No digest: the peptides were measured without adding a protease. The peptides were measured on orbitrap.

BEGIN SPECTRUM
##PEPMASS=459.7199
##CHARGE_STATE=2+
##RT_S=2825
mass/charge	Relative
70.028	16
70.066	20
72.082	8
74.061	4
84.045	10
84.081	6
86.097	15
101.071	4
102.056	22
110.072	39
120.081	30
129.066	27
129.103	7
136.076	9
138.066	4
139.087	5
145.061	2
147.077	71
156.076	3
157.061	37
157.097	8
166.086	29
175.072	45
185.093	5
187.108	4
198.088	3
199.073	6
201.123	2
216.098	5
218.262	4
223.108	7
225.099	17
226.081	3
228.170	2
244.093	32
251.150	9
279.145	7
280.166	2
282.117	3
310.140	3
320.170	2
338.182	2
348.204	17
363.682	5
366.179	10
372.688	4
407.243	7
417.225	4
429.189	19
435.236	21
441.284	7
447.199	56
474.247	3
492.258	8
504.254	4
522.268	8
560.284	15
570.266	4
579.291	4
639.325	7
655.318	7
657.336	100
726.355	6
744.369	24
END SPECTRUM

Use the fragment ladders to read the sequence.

The precursor ion (m/z 459.7199, charge 2+) has a neutral mass of 917.425 Da.

Stepping through the y ions from the C-terminus, beginning from water plus a proton (19.018):
y1 166.086: +147.068 = F
y2 223.108: +57.022 = G
y3 310.140: +87.032 = S
y4 447.199: +137.059 = H
y5 560.284: +113.085 = L/I
y6 657.336: +97.052 = P
y7 744.369: +87.033 = S
From the end of the y ladder to the whole peptide (MH+): 174.06 = a gap that may be A + C, or S + S (this step gives no order)

Reading, N- to C-terminus: [gap 174.06]SPLHSGF (unresolved stretches are given as masses). Each L may be isoleucine.

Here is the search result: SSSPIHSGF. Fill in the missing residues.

174.06 = SS (calculated 174.064)
Peptide mass: 917.424 Da (calculated).

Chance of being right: 99%
Peaks accounted for: 657.34 = y6, 147.08 = a2, 447.20 = y4, 175.07 = b2, 110.07 = immonium H, 157.06 = b2-H2O, 244.09 = b3-H2O, 120.08 = immonium F, 166.09 = y1, 744.37 = y7, 435.24 = int. SPIH, 70.07 = immonium P, 429.19 = y4-H2O, 225.10 = int. HS, 348.20 = int. PIH, 86.10 = immonium L/I, 560.28 = y5, 251.15 = int. IH, 492.26 = int. PIHSG, 157.10 = int. SP-CO, 223.11 = y2, 639.33 = y6-H2O, 726.36 = y7-H2O, 185.09 = int. SP, 363.68 = y7-H2O++, 372.69 = y7++, 310.14 = y3, 145.06 = int. SG, 320.17 = y6-H2O++, 338.18 = int. IHS